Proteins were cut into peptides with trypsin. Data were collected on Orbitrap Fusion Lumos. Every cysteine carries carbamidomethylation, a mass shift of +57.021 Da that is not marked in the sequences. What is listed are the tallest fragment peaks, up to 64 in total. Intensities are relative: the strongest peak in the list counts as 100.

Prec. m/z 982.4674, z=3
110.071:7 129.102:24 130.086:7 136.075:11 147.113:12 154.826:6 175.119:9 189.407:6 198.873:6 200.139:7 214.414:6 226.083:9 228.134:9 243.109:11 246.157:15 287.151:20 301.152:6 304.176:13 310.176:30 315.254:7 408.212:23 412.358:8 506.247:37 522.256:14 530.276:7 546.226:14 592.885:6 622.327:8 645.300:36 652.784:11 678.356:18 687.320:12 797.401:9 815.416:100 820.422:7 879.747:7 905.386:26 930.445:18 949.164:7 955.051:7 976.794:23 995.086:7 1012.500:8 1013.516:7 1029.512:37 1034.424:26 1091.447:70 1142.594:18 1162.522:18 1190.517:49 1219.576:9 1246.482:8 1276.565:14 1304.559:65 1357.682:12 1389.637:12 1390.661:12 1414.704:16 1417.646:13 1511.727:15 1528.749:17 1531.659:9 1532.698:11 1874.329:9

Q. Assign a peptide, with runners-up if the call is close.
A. FRPEDMEEGVNINGNTIVDHRPDYK
ID confidence: 99%

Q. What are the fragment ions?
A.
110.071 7 imm(H)
129.102 24 y1-H2O
130.086 7 y1-NH3
136.075 11 imm(Y)
147.113 12 y1
154.826 6 ?
175.119 9 ?
189.407 6 ?
198.873 6 ?
200.139 7 NI-CO internal
214.414 6 ?
226.083 9 ?
228.134 9 NI internal
243.109 11 ?
246.157 15 ?
287.151 20 b2-NH3
301.152 6 ?
304.176 13 b2
310.176 30 y2
315.254 7 ?
408.212 23 y6++
412.358 8 ?
506.247 37 DHRP internal
522.256 14 y4
530.276 7 b4
546.226 14 b9++
592.885 6 ?
622.327 8 y10++
645.300 36 b5
652.784 11 b11++
678.356 18 y5
687.320 12 ?
797.401 9 y6-H2O
815.416 100 y6
820.422 7 ?
879.747 7 ?
905.386 26 b7
930.445 18 y7
949.164 7 ?
955.051 7 ?
976.794 23 prec-NH3+++
995.086 7 ?
1012.500 8 ?
1013.516 7 ?
1029.512 37 y8
1034.424 26 b8
1091.447 70 b9
1142.594 18 y9
1162.522 18 a10
1190.517 49 b10
1219.576 9 ?
1246.482 8 ?
1276.565 14 a11
1304.559 65 b11
1357.682 12 y11
1389.637 12 ?
1390.661 12 y24-H2O++
1414.704 16 y12
1417.646 13 b12
1511.727 15 y13-NH3
1528.749 17 y13
1531.659 9 ?
1532.698 11 ?
1874.329 9 ?